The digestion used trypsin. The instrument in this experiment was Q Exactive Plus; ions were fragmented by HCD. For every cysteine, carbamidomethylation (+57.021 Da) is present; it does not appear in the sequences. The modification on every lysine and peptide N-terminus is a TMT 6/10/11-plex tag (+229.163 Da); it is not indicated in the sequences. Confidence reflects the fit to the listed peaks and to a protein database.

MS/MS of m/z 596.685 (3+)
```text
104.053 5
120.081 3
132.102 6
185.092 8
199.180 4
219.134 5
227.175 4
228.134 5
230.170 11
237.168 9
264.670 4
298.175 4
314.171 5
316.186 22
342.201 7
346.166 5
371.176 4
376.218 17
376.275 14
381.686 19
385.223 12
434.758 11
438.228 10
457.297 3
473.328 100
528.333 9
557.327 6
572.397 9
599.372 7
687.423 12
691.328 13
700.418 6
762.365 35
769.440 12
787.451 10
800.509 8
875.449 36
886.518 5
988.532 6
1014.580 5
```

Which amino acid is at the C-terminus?
Lysine, K.

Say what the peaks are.
376.275  y1
473.328  y2
237.168  y2²⁺
572.397  y3
687.423  y4
800.509  y5
457.297  y6²⁺
691.328  b5
762.365  b6
875.449  b7
988.532  b8
199.180  int. LI-CO
227.175  int. LI
342.201  int. ILD
104.053  imm(M)
230.170  cleaved tag

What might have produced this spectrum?
GDGTMALILDVPK
How sure: secure

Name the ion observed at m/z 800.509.
The peak at m/z 800.509 comes from y5, that is, the last 5 residues (LDVPK), charge 1+.

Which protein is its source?
Chemotaxis protein CheA (DQK91_07225, A0A6P1ZIY3), residues 699 to 711 (not unique: other genes encoding it, 1).